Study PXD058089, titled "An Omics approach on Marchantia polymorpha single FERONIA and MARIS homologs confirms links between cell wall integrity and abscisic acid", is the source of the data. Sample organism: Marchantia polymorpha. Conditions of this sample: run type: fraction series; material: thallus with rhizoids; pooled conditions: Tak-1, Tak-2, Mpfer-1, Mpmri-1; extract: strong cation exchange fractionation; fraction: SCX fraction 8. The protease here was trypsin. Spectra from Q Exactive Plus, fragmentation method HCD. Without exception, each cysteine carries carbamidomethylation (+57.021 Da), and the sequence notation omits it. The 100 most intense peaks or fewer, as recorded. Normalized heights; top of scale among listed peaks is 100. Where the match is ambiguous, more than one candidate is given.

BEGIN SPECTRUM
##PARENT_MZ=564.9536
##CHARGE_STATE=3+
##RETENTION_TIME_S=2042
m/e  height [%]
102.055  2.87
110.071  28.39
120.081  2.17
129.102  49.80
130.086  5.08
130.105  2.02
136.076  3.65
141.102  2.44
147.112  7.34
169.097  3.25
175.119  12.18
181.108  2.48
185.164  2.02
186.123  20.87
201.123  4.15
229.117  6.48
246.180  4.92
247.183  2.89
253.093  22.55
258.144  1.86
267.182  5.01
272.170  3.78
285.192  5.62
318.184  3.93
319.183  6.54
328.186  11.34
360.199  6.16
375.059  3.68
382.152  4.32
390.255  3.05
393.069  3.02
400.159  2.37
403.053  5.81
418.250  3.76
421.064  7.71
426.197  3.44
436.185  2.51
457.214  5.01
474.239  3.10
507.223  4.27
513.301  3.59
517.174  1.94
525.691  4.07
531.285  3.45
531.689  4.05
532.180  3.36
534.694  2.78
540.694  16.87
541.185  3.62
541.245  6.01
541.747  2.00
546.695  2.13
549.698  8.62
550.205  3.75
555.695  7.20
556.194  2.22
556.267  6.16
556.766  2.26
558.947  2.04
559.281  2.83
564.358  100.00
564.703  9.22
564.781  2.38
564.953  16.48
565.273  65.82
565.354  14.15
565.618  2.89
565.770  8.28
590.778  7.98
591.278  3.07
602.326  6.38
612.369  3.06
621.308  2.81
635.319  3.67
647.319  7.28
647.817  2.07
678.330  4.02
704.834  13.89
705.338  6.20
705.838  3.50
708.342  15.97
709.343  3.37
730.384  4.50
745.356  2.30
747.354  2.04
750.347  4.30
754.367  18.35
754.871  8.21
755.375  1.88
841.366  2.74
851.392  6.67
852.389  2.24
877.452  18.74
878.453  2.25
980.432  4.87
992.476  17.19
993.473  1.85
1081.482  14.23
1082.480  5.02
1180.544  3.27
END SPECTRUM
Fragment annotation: y1 (147.11), y3 (436.19), y4 (507.22), y5 (635.32), y6 (750.35), y7 (851.39), y7^2 (426.20), y8 (980.43), y9 (1081.48), y9^2 (541.25), y10 (1180.54), y10^2 (590.78), y11^2 (647.32), y12^2 (704.83), y13^2 (754.37), b2 (186.12), b3 (285.19), b5 (513.30), b6 (612.37), y1-18 (129.10), y1-17 (130.09), y2-18 (258.14), y13-18^2 (745.36), b2-17 (169.10), b3-18 (267.18), p-18^3 (558.95), p-17^3 (559.28), p^3 (564.95), internal VDL (328.19), imm E (102.06), y1-18 13C (130.11), y9^2 13C (541.75), y10^2 13C (591.28), y11^2 13C (647.82), y12^2 13C (705.34), y12^2 13C2 (705.84), y13^2 13C (754.87), y13^2 13C2 (755.38), y7 13C (852.39), y9 13C (1082.48)
Suggested sequence: GKVDLVTETDKACEK (firm)
Calculated mass: 1691.8400 Da; Bonds covered: 12 of 14; Residues whose order the peaks leave open: G1-K2, C13-E14